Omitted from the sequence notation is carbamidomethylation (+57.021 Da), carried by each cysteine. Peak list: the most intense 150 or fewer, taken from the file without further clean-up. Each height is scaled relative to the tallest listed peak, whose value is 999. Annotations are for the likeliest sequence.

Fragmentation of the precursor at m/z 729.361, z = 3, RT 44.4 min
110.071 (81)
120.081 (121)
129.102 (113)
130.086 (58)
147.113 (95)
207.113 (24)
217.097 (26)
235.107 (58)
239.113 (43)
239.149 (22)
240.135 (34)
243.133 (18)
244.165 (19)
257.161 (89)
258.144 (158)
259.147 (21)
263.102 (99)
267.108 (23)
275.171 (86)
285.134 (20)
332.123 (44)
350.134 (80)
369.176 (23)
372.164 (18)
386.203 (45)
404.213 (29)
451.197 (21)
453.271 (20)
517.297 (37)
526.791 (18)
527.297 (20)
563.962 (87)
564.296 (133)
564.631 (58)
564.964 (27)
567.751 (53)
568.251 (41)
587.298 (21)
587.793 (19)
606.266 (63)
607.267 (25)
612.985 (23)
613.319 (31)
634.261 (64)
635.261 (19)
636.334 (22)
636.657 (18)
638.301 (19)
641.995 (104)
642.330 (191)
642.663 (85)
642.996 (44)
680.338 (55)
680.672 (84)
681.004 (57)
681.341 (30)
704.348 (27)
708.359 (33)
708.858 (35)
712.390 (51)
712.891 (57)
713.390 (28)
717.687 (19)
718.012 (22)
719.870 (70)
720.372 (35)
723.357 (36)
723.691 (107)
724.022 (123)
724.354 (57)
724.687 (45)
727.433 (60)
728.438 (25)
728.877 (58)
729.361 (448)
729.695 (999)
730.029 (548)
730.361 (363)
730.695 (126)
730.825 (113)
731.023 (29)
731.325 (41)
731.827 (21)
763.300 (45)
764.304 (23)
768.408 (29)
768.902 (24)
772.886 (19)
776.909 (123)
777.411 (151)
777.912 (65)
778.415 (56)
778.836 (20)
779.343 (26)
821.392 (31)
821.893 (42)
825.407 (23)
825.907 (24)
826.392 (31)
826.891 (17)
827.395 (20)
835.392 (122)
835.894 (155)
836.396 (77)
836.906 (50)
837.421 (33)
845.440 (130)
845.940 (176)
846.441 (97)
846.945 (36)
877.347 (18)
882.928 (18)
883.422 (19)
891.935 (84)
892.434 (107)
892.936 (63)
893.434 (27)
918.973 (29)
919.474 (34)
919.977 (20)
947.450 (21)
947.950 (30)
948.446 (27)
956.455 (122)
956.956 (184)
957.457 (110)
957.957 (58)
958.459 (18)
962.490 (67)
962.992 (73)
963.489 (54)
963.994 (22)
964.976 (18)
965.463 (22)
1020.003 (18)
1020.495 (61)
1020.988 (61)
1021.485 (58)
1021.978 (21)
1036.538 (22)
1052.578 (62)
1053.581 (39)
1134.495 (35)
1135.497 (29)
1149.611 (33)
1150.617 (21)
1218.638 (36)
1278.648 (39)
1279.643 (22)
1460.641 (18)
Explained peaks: y1 +K = 147.113, y2 +Q = 275.171, y3 +E = 404.213, y4 +L = 517.297, y6 +PI = 727.433, y9 +PPM = 1052.578, y9 2+ = 526.791, y12 2+ +NTR = 712.390, y13 2+ +E = 776.909, y14 2+ +H = 845.440, y15 2+ +F = 918.973, y15 3+ = 612.985, y16 2+ +S = 962.490, y16 3+ = 641.995, y17 2+ +D = 1020.003, y17 3+ = 680.338, b2 +FD = 263.102, b3 +S = 350.134, b5 +FH = 634.261, b6 +E = 763.300, b7 +N = 877.347, b9 +TR = 1134.495, b9 2+ = 567.751, b14 2+ = 835.392, b15 2+ +L = 891.935, b16 2+ +E = 956.455, y1-H2O = 129.102, y1-NH3 = 130.086, y2-H2O = 257.161, y2-NH3 = 258.144, y3-H2O = 386.203, b3-H2O = 332.123, b14-H2O 2+ = 826.392, b15-H2O 2+ = 882.928, b16-H2O 2+ = 947.450, b16-NH3 2+ = 947.950, a2 = 235.107, a5 = 606.266, precursor-H2O 3+ = 723.357, precursor-NH3 3+ = 723.691, precursor 3+ = 729.361, internal HE-CO = 239.113, internal LE = 243.133, internal HE = 267.108, internal FH = 285.134, internal SFH = 372.164, internal PILE = 453.271, imm(H) = 110.071, imm(F) = 120.081, y2-NH3 M+1 = 259.147, y9 2+ M+1 = 527.297, b9 2+ M+1 = 568.251, a5 M+1 = 607.267, y15 3+ M+1 = 613.319, b5 M+1 = 635.261, y16 3+ M+1 = 642.330, y16 3+ M+2 = 642.663, y16 3+ M+3 = 642.996, y17 3+ M+1 = 680.672, y17 3+ M+2 = 681.004, y17 3+ M+3 = 681.341, y12 2+ M+1 = 712.891, y12 2+ M+2 = 713.390, precursor-NH3 3+ M+1 = 724.022, precursor-NH3 3+ M+2 = 724.354, precursor-NH3 3+ M+3 = 724.687, y6 M+1 = 728.438, precursor 3+ M+1 = 729.695, precursor 3+ M+2 = 730.029, precursor 3+ M+3 = 730.361, b6 M+1 = 764.304, y13 2+ M+1 = 777.411, y13 2+ M+2 = 777.912, y13 2+ M+3 = 778.415, b14-H2O 2+ M+1 = 826.891, b14-H2O 2+ M+2 = 827.395, b14 2+ M+1 = 835.894, b14 2+ M+2 = 836.396, y14 2+ M+1 = 845.940, y14 2+ M+2 = 846.441, y14 2+ M+3 = 846.945, b15 2+ M+1 = 892.434, b15 2+ M+2 = 892.936, b15 2+ M+3 = 893.434, y15 2+ M+1 = 919.474, y15 2+ M+2 = 919.977, b16-NH3 2+ M+1 = 948.446, b16 2+ M+1 = 956.956, b16 2+ M+2 = 957.457, b16 2+ M+3 = 957.957, y16 2+ M+1 = 962.992, y16 2+ M+2 = 963.489, y16 2+ M+3 = 963.994, y9 M+1 = 1053.581, b9 M+1 = 1135.497
Top candidate: FDSFHENTRPPMPILEQK - confident
Matched intensity: 80%
From protein: Collagen alpha-1(XX) chain (COL20A1, Q9P218)
Position in protein: 1210-1227
Taxon: Homo sapiens
Neutral mass: 2185.061 Da

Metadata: This one is from Homo sapiens. The digesting enzyme was trypsin. Peptides were fragmented with HCD.